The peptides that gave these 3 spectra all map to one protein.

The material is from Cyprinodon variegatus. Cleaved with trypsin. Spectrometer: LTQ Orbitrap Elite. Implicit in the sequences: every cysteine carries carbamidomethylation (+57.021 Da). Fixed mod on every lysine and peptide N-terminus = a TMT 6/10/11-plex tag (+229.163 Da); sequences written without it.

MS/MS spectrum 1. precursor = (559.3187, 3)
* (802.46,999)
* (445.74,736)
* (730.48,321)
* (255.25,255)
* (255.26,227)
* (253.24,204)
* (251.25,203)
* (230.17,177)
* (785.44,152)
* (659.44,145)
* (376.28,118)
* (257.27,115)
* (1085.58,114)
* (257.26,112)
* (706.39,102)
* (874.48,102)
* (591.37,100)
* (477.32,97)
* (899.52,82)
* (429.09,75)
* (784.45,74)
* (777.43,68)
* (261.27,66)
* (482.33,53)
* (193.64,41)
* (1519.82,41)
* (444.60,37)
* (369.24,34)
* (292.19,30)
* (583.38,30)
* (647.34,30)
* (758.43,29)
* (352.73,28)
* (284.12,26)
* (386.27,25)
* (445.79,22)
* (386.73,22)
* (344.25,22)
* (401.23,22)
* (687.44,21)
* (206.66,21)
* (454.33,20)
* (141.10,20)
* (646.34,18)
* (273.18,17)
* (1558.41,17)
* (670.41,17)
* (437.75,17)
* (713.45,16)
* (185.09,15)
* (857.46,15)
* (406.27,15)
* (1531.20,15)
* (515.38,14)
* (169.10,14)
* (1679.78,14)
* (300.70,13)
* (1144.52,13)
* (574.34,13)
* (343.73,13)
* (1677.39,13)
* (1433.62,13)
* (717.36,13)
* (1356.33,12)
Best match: RITSDPADNTK
Estimated confidence: confident, 99%
Could also be: none
Identified fragments:
m/z 802.46: b(5)
m/z 230.17: cleaved tag
m/z 785.44: b(5)-NH3
m/z 659.44: a(4)
m/z 376.28: y(1)
m/z 1085.58: b(8)
m/z 706.39: y(4)
m/z 874.48: y(6)
m/z 591.37: y(3)
m/z 477.32: y(2)
m/z 899.52: b(6)
m/z 784.45: b(5)-H2O
m/z 777.43: y(5)
m/z 482.33: b(2)-NH3
m/z 193.64: b(1)^2
m/z 292.19: b(3)-NH3^2
m/z 583.38: b(3)-NH3
m/z 284.12: int. DPA
m/z 386.27: b(1)
m/z 687.44: b(4)
m/z 141.10: int. PA-CO
m/z 670.41: b(4)-NH3
m/z 437.75: y(6)^2
m/z 857.46: y(6)-NH3
m/z 169.10: int. PA
m/z 300.70: b(3)^2
m/z 574.34: y(3)-NH3

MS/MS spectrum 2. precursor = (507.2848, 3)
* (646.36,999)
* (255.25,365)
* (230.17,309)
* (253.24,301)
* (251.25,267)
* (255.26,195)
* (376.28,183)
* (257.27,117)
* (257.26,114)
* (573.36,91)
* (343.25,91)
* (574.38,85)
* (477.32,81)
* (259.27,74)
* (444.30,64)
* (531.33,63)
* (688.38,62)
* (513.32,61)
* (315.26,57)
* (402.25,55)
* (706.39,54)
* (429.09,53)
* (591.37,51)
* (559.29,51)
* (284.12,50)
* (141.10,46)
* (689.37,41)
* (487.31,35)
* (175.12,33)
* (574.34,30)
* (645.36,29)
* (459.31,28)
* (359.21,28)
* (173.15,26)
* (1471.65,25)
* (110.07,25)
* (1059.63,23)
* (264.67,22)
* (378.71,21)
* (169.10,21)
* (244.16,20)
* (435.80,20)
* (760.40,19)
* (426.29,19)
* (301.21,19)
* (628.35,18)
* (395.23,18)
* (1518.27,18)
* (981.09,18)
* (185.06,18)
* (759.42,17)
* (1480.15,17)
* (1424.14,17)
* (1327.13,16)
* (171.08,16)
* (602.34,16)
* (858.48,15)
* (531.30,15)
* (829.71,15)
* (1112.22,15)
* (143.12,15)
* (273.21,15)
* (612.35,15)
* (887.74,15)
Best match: ITSDPADNTK
Estimated confidence: confident, 99%
Could also be: none
Identified fragments:
m/z 646.36: b(4)
m/z 230.17: cleaved tag
m/z 376.28: y(1)
m/z 573.36: y(3)-H2O
m/z 343.25: b(1)
m/z 477.32: y(2)
m/z 444.30: b(2)
m/z 531.33: b(3)
m/z 688.38: y(4)-H2O
m/z 513.32: b(3)-H2O
m/z 315.26: a(1)
m/z 706.39: y(4)
m/z 591.37: y(3)
m/z 284.12: int. DPA
m/z 141.10: int. PA-CO
m/z 689.37: y(4)-NH3
m/z 574.34: y(3)-NH3
m/z 459.31: y(2)-H2O
m/z 169.10: int. PA
m/z 760.40: y(5)-NH3
m/z 426.29: b(2)-H2O
m/z 628.35: b(4)-H2O
m/z 759.42: y(5)-H2O

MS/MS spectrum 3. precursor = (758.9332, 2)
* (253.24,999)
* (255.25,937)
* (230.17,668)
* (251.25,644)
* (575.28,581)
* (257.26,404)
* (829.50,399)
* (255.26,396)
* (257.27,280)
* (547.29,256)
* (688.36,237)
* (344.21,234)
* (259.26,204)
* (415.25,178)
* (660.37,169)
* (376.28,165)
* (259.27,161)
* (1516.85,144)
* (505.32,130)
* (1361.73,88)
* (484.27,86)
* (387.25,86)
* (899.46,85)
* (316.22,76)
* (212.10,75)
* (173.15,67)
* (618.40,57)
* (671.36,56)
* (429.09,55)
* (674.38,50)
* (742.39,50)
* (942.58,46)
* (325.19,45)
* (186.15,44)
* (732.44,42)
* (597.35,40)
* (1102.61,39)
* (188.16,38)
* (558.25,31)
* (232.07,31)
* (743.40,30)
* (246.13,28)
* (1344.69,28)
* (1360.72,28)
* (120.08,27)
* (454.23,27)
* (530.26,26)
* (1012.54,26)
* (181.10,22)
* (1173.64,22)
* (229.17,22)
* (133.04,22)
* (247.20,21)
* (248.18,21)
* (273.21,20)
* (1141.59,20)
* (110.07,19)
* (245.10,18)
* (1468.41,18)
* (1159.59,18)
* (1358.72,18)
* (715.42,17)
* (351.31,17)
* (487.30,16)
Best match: NACLPNLEK
Estimated confidence: confident, 99%
Could also be: none
Identified fragments:
m/z 230.17: cleaved tag
m/z 575.28: b(3)
m/z 829.50: y(5)
m/z 547.29: a(3)
m/z 688.36: b(4)
m/z 344.21: b(1)
m/z 415.25: b(2)
m/z 660.37: a(4)
m/z 376.28: y(1)
m/z 1516.85: prec
m/z 505.32: y(2)
m/z 387.25: a(2)
m/z 899.46: b(6)
m/z 316.22: a(1)
m/z 618.40: y(3)
m/z 942.58: y(6)
m/z 325.19: int. LPN
m/z 732.44: y(4)
m/z 1102.61: y(7)
m/z 558.25: b(3)-NH3
m/z 454.23: int. PNLE
m/z 1012.54: b(7)
m/z 1173.64: y(8)
m/z 133.04: immonium C(cam)
m/z 1141.59: b(8)
m/z 715.42: y(4)-NH3
m/z 487.30: y(2)-H2O

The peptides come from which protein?
NADH-cytochrome b5 reductase (A0A3Q2EK63).

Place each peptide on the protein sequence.
RITSDPADNTK (196-206), ITSDPADNTK (197-206), NACLPNLEK (285-293).

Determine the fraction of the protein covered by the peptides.
The peptides include 20 of the 304 residues of the protein (7%).